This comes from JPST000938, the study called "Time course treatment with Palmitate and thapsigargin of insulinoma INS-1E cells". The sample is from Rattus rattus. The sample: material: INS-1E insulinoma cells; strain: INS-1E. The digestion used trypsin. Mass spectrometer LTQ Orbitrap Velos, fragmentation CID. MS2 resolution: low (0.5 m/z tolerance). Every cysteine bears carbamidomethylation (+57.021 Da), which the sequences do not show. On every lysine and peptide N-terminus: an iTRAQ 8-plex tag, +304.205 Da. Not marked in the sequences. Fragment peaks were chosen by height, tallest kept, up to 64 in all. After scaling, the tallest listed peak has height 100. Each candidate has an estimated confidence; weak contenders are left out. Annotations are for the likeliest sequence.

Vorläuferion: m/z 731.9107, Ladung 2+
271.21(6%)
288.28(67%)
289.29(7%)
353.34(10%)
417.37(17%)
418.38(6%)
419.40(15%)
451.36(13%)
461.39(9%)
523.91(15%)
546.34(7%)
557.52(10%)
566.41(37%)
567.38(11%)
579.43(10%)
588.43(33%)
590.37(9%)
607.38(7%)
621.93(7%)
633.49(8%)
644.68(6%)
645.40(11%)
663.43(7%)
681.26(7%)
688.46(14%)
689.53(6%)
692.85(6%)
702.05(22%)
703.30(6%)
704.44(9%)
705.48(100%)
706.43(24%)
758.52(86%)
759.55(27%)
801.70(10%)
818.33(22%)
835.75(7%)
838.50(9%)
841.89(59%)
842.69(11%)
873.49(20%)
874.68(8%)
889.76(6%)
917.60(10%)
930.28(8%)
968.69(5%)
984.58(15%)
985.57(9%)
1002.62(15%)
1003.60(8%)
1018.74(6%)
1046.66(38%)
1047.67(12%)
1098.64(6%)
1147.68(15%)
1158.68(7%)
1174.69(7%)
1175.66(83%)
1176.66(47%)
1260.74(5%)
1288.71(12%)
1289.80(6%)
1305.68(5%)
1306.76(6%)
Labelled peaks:
271.21 → y_2-NH3
288.28 → y_2
417.37 → y_3
418.38 → y_3 iso1
461.39 → b_1
523.91 → b_6 2+
546.34 → y_4
588.43 → b_7 2+
590.37 → b_2
645.40 → y_5
688.46 → b_3-NH3
689.53 → b_3-NH3 iso1
705.48 → b_3
706.43 → b_3 iso1
758.52 → y_6
759.55 → y_6 iso1
873.49 → y_7
874.68 → y_7 iso1
917.60 → b_5
984.58 → y_8-H2O
1002.62 → y_8
1003.60 → y_8 iso1
1018.74 → a_6
1046.66 → b_6
1047.67 → b_6 iso1
1147.68 → a_7
1158.68 → b_7-NH3
1175.66 → b_7
1176.66 → b_7 iso1
1260.74 → a_8
1288.71 → b_8
1289.80 → b_8 iso1
Top hit: REDLVEEIR
Estimated confidence: almost certain
Mods: only the fixed ones; Formula: C55[13C]7H107N18[15N]O21; Error: -1.8 ppm; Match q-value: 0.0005; Observed mass: 1461.807 Da; Residues whose order the peaks leave open: none